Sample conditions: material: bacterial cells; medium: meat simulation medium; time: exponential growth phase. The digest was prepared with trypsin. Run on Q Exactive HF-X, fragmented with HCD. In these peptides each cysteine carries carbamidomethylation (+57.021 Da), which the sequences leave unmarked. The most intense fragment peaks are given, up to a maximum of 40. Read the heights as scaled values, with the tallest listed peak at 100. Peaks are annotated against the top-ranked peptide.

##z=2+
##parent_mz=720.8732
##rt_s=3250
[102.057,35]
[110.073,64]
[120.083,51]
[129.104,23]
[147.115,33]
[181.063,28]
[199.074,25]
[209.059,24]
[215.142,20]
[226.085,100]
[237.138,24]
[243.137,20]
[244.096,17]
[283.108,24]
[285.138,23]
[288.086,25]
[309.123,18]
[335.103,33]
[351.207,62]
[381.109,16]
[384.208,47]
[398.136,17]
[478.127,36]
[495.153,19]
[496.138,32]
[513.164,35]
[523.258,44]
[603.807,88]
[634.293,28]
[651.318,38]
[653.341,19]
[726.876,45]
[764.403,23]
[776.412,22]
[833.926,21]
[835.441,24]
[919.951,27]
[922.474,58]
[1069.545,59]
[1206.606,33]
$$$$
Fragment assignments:
| m/z | ion |
|---|---|
| 147.115 | y1 +K |
| 243.137 | b2 +IE |
| 215.142 | a2 |
| 120.083 | Imm-F |
Best candidate: IEAGTFMVAAAMTK
Posterior probability: 60%
Next best: something else (40%)
Neutral mass: 1439.732 Da